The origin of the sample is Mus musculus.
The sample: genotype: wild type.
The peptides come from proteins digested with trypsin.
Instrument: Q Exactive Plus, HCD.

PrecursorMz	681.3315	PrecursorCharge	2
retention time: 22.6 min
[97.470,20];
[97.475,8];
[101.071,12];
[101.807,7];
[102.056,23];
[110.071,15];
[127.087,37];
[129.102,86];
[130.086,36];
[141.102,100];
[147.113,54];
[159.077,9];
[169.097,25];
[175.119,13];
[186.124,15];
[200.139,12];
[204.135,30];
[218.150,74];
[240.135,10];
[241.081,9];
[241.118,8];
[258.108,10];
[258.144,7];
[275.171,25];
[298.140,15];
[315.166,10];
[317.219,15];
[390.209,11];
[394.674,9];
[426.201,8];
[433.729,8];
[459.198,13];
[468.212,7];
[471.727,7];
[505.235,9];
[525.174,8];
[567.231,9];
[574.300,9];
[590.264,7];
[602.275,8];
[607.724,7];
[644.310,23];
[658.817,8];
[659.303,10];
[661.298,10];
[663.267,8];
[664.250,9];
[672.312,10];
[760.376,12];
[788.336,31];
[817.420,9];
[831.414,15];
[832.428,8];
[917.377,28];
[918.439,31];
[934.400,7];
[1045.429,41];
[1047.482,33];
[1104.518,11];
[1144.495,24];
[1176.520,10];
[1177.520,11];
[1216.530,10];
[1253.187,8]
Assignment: K[Carbamidomethyl]EESAGEEQVAK
Confidence in the match: 75%
Alternatives: [Carbamidomethyl]-KEESAGEEQVAK (prob. 15%); none of these (prob. 10%)
Source protein: Neurofilament light polypeptide (Nefl, P08551)
Neutral mass: 1360.648 Da
Assigned peaks for the first candidate: imm Q (101.071), imm E (102.056), y1-H2O (129.102), y1-NH3 (130.086), y1 (147.113), internal SA (159.077), y2-H2O (200.139), y2 (218.150), internal EQ (258.108), b2-NH3 (298.140), b2 (315.166), y3 (317.219), b7²⁺ (394.674), b3-H2O (426.201), b8²⁺ (459.198), b5 (602.275), b6 (659.303), precursor-H2O²⁺ (672.312), y7 (760.376), b7 (788.336), y8 (831.414), b8 (917.377), y9 (918.439), b9 (1045.429), y10 (1047.482), b10 (1144.495), y11 (1176.520), y11 13C (1177.520)